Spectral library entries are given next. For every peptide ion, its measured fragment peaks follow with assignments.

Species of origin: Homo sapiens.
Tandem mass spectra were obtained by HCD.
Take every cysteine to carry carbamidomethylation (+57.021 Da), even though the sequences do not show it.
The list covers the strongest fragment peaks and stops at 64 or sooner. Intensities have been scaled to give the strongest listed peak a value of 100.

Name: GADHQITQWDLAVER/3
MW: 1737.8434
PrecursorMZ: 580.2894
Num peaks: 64
129.066 6 b2
130.065 18
132.081 5
157.134 6 LA-CO internal
159.092 64 Imm-W
175.119 31 y1
185.128 11 LA internal
187.087 4
201.123 11 DL-CO internal
212.103 4 TQ-H2O internal
229.118 5 DL internal
230.113 13 TQ internal
270.123 5
285.087 14
287.136 6 y2-NH3
289.140 4
297.653 12
298.118 4
300.155 6 DLA internal
302.114 12 WD internal
304.162 11 y2
330.659 4
339.171 8
339.668 5
348.178 6
353.165 9 b7-H2O++
361.683 4
362.176 9 b7++
381.152 12 b4
398.178 9
403.230 39 y3
409.239 5
413.145 4
417.198 6 b8-H2O++
417.694 5 b8-NH3++
436.218 8 y7-NH3++
474.267 94 y4
499.755 10 y8-H2O++
509.209 34 b5
516.293 23
568.253 5
577.271 6
587.351 100 y5
592.245 6
594.301 9 a6
615.362 5
622.294 47 b6
684.370 4 y6-H2O
702.378 99 y6
705.331 21 b7-H2O
722.360 5
723.342 21 b7
738.315 4
740.365 5
762.391 4
833.386 14 b8-H2O
851.400 39 b8
876.435 11
888.457 62 y7
975.505 4
999.495 8 y8-NH3
1016.510 6 y8
1023.447 6
1152.502 11 b10
Probability: 99%

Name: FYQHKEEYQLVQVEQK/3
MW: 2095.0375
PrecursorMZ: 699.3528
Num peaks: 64
147.112 61 y1
201.123 100 VE-CO internal
207.112 15
228.133 20 VQ internal
229.118 78 VE internal
257.160 18 y2-H2O
258.144 35 y2-NH3
260.196 89
275.171 29 y2
283.143 83 a2
292.128 17 YQ internal
311.138 17 b2
369.176 14
386.203 28 y3-H2O
392.181 30
401.165 33
404.211 25 y3
415.182 13
465.246 16
486.253 19 y4-NH3
503.282 39 y4
514.247 23
549.261 16
563.254 15 b8++
571.767 14
577.757 16
585.820 43
594.289 16
613.334 20 y5-H2O
614.315 46 y5-NH3
618.771 18 b9-NH3++
627.280 35 b9++
631.339 54 y5
642.345 13
650.344 22
670.329 12
675.316 15 b10-NH3++
683.823 29 b10++
705.331 13
722.345 18
730.406 96 y6
739.404 16
757.407 85
797.374 16
797.888 15
815.375 12 b6-H2O
829.427 23 y13++
833.348 21
837.373 28
843.491 74 y7
884.939 18 y14-NH3++
885.501 36
911.444 15 b14++
925.457 13
938.420 76
962.434 15 b7
971.551 15 y8
998.592 15
1009.456 65
1139.555 78
1170.632 27
1172.518 42
1252.641 20
1253.613 19
Probability: 99%

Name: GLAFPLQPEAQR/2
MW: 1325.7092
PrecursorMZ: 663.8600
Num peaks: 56
119.049 1
120.081 8 Imm-F
129.102 3
130.065 1
130.086 2
136.076 9
143.118 10 a2
147.113 2
159.091 1
171.113 23 b2
175.119 3 y1
183.149 7 PL-CO internal
191.117 4
197.128 6
211.144 6 PL internal
217.134 1 FP-CO internal
227.101 1 PE internal
228.170 1
233.128 1
242.150 43 b3
245.128 1 FP internal
245.164 2
258.145 1
268.165 1
273.159 3
303.176 1 y2
318.180 1
339.202 13 PLQ internal
344.196 3
355.683 2 y6-H2O++
361.223 7 a4
374.213 5 y3
389.218 2 b4
399.223 1
461.241 2 y8-NH3++
469.756 16 y8++
486.270 3 b5
506.279 1
543.290 8 y9++
583.280 3 y5-NH3
593.934 1
600.309 43 y5
635.330 1
645.340 2
661.362 2
710.358 1 y6-H2O
711.343 3 y6-NH3
728.368 14 y6
761.431 1
773.407 2
841.453 8 y7
921.477 3 y8-NH3
938.503 100 y8
1011.557 2
1085.574 6 y9
1156.605 3 y10
Probability: 99%